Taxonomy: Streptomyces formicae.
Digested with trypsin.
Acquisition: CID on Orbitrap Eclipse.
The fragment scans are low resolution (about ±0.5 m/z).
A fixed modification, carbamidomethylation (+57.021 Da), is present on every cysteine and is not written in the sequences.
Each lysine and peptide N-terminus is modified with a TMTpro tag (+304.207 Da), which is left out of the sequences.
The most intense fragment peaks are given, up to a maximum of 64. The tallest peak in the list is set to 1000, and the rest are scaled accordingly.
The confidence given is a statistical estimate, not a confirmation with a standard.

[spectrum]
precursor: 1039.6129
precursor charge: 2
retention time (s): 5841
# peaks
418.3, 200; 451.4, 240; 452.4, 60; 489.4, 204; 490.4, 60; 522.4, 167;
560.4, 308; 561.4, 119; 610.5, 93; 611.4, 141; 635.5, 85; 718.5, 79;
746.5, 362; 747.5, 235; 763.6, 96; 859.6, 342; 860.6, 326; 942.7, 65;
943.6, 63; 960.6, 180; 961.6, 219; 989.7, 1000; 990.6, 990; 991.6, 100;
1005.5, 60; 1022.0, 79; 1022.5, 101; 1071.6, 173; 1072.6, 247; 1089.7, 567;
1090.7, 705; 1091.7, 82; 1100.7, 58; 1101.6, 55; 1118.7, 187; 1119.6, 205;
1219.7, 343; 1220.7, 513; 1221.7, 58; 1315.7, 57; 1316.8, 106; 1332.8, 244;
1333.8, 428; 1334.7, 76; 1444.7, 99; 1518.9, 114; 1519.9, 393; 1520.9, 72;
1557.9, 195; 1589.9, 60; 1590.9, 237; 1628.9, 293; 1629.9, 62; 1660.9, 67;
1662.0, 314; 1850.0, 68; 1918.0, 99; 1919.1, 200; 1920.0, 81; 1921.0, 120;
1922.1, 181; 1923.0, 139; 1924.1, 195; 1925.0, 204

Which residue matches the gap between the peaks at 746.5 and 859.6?
The gap comes to 113.1. The residue that fits is leucine or isoleucine (L/I), residue mass 113.1.

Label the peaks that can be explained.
{"b1": 418.3, "y1": 451.4, "y1 isotope": 452.4, "b2": 489.4, "b2 isotope": 490.4, "y2": 522.4, "b3": 560.4, "b3 isotope": 561.4, "y8++": 610.5, "y3": 635.5, "a4": 718.5, "b4": 746.5, "y4": 763.6, "b5": 859.6, "b6-H2O": 942.7, "b6": 960.6, "y6": 989.7, "b7-H2O": 1071.6, "b7": 1089.7, "y7-H2O": 1100.7, "y7": 1118.7, "y8": 1219.7, "y9": 1332.8, "y10": 1518.9, "y11": 1589.9, "y12": 1660.9}

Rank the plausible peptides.
LAAWLTEPEQLAK (0.99)